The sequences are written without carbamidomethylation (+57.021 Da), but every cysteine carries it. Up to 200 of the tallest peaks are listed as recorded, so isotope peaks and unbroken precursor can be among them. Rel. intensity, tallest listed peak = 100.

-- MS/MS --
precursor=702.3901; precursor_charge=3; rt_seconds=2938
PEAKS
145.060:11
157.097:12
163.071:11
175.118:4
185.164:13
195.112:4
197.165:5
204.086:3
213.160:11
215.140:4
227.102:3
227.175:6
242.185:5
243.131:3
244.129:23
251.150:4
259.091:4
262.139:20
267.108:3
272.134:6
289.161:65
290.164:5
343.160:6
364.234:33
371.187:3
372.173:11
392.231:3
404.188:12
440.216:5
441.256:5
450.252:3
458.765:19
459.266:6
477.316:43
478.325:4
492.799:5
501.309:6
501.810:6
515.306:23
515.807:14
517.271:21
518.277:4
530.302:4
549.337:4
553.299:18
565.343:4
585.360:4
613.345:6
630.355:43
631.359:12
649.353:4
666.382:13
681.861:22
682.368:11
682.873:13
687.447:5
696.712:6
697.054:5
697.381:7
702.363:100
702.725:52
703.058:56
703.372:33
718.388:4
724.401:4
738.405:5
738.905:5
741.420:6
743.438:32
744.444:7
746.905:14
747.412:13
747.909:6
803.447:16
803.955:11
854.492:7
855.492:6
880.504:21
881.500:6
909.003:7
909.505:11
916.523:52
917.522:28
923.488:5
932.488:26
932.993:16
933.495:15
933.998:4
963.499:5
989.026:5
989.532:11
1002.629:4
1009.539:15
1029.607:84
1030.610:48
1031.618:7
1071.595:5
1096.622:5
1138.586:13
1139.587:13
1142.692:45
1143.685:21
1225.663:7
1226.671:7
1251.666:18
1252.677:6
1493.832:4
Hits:
* KIEELGALLEEHLILDNR (0.50)
* KIEELGAILEEHLILDNR (0.50)
Measured neutral mass: 2104.148 Da
Ion assignments, assuming the first:
y1: 175.118
IE-CO internal: 215.140
LL internal: 227.175
b2: 242.185
IE internal: 243.131
HL internal: 251.150
EE internal: 259.091
EH internal: 267.108
y2-NH3: 272.134
y2: 289.161
y2 13C: 290.164
LDN internal: 343.160
HLI internal: 364.234
IEE internal: 372.173
y3: 404.188
HLIL internal: 477.316
y4: 517.271
y4 13C: 518.277
a5: 585.360
b5: 613.345
y5: 630.355
y5 13C: 631.359
b12 2+: 681.861
b12 2+ 13C: 682.368
y11 2+: 682.873
prec-NH3 3+: 696.712
y12 2+: 718.388
b13 2+: 738.405
b13 2+ 13C: 738.905
b7: 741.420
y6: 743.438
y6 13C: 744.444
y13 2+: 746.905
y13 2+ 13C: 747.412
y13 2+ 13C2: 747.909
y14 2+: 803.447
y14 2+ 13C: 803.955
b8: 854.492
b8 13C: 855.492
y7: 880.504
y7 13C: 881.500
b16 2+: 909.003
b16 2+ 13C: 909.505
y16-H2O 2+: 923.488
y16 2+: 932.488
y16 2+ 13C: 932.993
y16 2+ 13C2: 933.495
y16 2+ 13C3: 933.998
y17 2+: 989.026
y8: 1009.539
b10: 1096.622
y9: 1138.586
y9 13C: 1139.587
b11: 1225.663
b11 13C: 1226.671
y10: 1251.666
y10 13C: 1252.677

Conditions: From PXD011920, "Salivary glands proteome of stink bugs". Sample conditions: material: salivary glands (mature females); extract: soluble protein, trypsin digest. The digest was prepared with trypsin. MS used: Q Exactive Plus.